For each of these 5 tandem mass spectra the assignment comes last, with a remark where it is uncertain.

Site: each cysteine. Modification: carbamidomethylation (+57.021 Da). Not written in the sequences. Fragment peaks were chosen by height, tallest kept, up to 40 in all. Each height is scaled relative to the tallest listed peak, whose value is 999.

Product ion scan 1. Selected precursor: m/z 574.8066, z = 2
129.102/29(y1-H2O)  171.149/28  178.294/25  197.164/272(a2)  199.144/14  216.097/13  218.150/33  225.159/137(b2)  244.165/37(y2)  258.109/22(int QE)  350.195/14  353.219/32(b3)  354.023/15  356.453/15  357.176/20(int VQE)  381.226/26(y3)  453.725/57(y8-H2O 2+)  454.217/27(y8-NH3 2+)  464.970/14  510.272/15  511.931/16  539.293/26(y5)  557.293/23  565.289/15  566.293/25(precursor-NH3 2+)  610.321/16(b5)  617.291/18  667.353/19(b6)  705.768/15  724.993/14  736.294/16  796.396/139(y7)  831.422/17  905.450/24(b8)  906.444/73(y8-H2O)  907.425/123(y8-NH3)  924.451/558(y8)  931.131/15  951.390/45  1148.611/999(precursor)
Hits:
* [Delta:H(2)C(2)]-VVQEQGTHPK, about even, 40%
* other, about even, 60%

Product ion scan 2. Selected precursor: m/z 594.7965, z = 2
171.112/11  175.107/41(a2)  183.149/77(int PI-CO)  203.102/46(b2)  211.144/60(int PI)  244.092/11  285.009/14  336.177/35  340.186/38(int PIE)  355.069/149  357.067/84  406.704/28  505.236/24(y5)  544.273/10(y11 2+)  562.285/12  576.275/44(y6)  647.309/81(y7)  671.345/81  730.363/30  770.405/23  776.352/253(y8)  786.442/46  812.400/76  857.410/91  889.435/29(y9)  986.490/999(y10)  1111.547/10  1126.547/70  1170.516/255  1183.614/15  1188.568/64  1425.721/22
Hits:
* TTPIEAAS[Formyl]SGAR, about even, 45%
* TTPIEAASS[Formyl]GAR, about even, 45%
* other, less likely, 10%
Positional isomers that this scan does not fully resolve.
From protein: Hematopoietic lineage cell-specific protein (Hcls1, P49710)
Organism: Mus musculus

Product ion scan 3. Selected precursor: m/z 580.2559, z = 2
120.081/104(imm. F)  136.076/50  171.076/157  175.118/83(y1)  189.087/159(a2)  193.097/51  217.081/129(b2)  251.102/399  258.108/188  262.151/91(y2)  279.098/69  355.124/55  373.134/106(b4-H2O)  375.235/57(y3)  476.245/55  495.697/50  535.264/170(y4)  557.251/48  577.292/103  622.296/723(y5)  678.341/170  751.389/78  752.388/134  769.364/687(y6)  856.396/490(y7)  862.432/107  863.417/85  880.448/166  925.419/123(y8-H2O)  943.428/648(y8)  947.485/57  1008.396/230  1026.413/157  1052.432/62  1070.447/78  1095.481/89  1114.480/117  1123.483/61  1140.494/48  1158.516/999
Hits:
* S[Formyl]TSSFSCLSR, about even, 45%
* ST[Formyl]SSFSCLSR, about even, 40%
* other, less likely, 15%
Positional isomers that this scan does not fully resolve.
From protein: Keratin, type II cytoskeletal 2 epidermal (KRT2, P35908)
Organism: Homo sapiens

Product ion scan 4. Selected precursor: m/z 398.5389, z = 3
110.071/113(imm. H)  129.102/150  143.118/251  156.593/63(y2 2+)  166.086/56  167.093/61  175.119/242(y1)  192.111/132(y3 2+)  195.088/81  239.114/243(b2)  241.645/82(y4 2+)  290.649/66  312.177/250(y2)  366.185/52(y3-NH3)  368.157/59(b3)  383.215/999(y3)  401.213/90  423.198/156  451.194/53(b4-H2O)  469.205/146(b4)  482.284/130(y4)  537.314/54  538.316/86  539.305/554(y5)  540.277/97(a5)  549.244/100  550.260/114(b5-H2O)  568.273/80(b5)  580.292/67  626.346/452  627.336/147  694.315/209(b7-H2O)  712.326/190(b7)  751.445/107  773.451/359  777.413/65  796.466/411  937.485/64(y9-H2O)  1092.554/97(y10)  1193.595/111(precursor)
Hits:
* THT[Formyl]TVSGVAHR, highly likely, 85%
* other, less likely, 15%
PTMs: formylation on T3
From protein: Propionyl-CoA carboxylase beta chain, mitochondrial (Pccb, Q99MN9)
Organism: Mus musculus
Order not shown by the fragments: none

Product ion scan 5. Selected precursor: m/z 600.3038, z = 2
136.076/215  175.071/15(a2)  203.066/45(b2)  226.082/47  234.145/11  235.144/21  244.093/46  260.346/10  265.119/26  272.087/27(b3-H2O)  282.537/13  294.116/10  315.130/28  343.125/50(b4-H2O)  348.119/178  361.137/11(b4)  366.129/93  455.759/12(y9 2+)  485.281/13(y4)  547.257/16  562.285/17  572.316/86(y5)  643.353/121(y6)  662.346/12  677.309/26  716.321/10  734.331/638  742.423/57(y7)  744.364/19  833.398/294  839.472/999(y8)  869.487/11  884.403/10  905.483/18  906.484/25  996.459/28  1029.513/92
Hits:
* S[Formyl]SSAPVASPNVR, less likely, 30%
* SS[Formyl]SAPVASPNVR, less likely, 30%
* SSS[Formyl]APVASPNVR, less likely, 15%
* [Formyl]-SSSAPVASPNVR, less likely, 10%
Positional isomers that this scan does not fully resolve.

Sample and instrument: The sample was obtained from Mus musculus. Peptides were generated by digestion with trypsin. Instrument = Orbitrap Fusion Lumos. Note that fragments of known charge are reported as if singly charged.